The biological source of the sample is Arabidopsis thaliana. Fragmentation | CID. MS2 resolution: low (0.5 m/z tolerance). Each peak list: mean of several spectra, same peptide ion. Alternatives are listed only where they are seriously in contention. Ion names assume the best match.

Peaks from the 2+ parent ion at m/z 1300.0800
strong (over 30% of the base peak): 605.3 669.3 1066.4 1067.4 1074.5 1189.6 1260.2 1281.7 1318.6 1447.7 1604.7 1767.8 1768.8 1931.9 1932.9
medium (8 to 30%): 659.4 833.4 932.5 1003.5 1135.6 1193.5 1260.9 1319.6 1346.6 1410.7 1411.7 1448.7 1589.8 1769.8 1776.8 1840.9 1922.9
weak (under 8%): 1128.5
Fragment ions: y5 659.4; b4 669.3; b7 1066.4; b7 isotope 1067.4; y8 1074.5; b8-H2O 1135.6; y9 1189.6; b9-NH3 1193.5; b10 1281.7; y10 1318.6; y10 isotope 1319.6; b11 1410.7; b11 isotope 1411.7; y14 1604.7; y15 1767.8; y15 isotope 1768.8; b15-H2O 1922.9
Plausible peptides:
  (itraq4)-M(ox)VYDYYASGAEDQWTLQENR (fairly confident, 90%)
Formula: C111[13C]3H163N28[15N]O39S
Share of listed intensity explained: 61%